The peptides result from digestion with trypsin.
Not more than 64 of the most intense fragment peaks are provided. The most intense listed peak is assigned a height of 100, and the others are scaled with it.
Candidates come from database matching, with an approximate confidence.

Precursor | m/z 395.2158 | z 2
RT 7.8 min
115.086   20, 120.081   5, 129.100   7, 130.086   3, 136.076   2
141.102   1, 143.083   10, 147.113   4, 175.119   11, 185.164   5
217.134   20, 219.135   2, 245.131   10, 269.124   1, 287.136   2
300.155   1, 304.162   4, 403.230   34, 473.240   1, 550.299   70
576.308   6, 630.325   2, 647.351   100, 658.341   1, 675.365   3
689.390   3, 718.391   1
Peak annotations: y1 +R = 175.119 | y2 +E = 304.162 | y3 +V = 403.230 | y4 +F = 550.299 | y5 +P = 647.351 | y6 +A = 718.391 | b2 +AA = 143.083 | y2-NH3 = 287.136 | y5-NH3 = 630.325 | a2 = 115.086 | PF-CO internal = 217.134 | PF internal = 245.131 | PFVE internal = 473.240 | immonium F = 120.081
Best candidate: AAPFVER
Match probability: 99%
Also possible: none
Mods: none; Chemical formula: C36H56N10O10; Calculated mass: 788.4181 Da; Explained intensity: 88%; Backbone bonds with an ion: 6 of 6; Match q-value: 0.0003; Measured neutral mass: 788.417 Da; Residues the ladder does not order: none